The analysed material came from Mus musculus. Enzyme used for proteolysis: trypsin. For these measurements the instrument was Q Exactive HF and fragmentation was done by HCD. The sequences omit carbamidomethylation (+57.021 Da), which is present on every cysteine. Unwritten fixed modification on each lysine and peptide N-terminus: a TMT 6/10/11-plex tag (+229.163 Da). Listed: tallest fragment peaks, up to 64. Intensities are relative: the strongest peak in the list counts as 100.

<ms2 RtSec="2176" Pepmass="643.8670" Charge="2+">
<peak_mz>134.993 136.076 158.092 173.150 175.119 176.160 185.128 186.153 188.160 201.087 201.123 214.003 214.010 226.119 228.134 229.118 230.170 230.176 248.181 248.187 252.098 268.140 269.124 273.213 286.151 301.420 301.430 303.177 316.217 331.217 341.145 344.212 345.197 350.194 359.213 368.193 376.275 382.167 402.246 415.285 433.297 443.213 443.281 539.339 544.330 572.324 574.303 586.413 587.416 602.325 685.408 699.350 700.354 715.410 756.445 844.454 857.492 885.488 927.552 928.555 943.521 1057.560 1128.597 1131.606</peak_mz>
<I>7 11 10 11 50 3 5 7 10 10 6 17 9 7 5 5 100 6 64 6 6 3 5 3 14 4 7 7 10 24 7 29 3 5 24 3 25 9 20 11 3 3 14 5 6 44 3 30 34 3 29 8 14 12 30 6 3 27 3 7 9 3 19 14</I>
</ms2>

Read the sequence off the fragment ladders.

Precursor (2+) at m/z 643.8670: neutral mass 1285.719 Da.

Reading from the C-terminal end, the y series starts at water plus a proton (19.018):
y1 175.119: +156.101 = R
y2 303.177: +128.058 = Q
y3 402.246: +99.069 = V
y5 602.325: +200.079 = perhaps A + E (order unknown)
y6 715.410: +113.085 = L/I
y7 844.454: +129.044 = E
y8 943.521: +99.067 = V
Final y -> MH+: 343.21 = N with the terminal +229.16

Beginning at a proton (1.007), read the b ions from the N-terminus:
b1 344.212: +343.205 = N with the terminal +229.16
b2 443.281: +99.069 = V
b3 572.324: +129.043 = E
b4 685.408: +113.084 = L/I
b5 756.445: +71.037 = A
b6 885.488: +129.043 = E
Subtracting water and the last b ion from MH+: 383.23 = a gap, left open

Sequence matched: NVELAEVQR (theoretical mass 1285.719 Da). The mass differences alone cannot distinguish L from I.

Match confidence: 0.99
Fragment matches: y1 +R (175.119) | y2 +Q (303.177) | y3 +V (402.246) | y5 +AE (602.325) | y6 +L (715.410) | y7 +E (844.454) | y8 +V (943.521) | b1 +N (344.212) | b2 +V (443.281) | b3 +E (572.324) | b4 +L (685.408) | b5 +A (756.445) | b6 +E (885.488) | y1-17 (158.092) | y2-17 (286.151) | a1 (316.217) | a2 (415.285) | a3 (544.330) | a6 (857.492) | int ELAE (443.213) | tag ion (230.170)